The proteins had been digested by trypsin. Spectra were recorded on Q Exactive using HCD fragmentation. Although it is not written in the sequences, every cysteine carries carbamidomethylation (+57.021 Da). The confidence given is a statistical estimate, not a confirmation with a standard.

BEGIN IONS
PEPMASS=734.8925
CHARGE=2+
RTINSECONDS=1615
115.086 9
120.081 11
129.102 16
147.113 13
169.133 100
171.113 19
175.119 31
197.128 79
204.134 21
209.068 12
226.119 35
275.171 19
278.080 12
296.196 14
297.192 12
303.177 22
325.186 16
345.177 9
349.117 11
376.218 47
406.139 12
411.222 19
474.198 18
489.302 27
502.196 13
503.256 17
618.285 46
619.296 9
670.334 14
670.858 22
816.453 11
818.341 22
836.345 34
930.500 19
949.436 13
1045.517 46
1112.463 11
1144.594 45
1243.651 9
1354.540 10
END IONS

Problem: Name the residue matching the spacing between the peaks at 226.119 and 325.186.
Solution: A difference of 99.067 is observed; it matches valine (V), residue mass 99.068.

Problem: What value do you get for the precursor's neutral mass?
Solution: 1467.770 Da, where the mass equals 2 times (m/z − 1.00728).

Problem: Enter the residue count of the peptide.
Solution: It contains 15 residues.

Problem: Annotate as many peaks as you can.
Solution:
- 147.113: y(1) +K
- 204.134: y(2) +G
- 275.171: y(3) +A
- 376.218: y(4) +T
- 489.302: y(5) +I
- 816.453: y(8) +NNV
- 930.500: y(9) +N
- 1045.517: y(10) +D
- 1144.594: y(11) +V
- 1243.651: y(12) +V
- 670.858: y(13)++ +P
- 226.119: b(3) +GAP
- 325.186: b(4) +V
- 129.102: y(1)-H2O
- 297.192: a(4)
- 296.196: int(PVV)
- 411.222: int(PVVD)

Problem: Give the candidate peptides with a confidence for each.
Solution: GAPVVDNNNVITAGK
Conf.: 99%
Not ruled out: n/a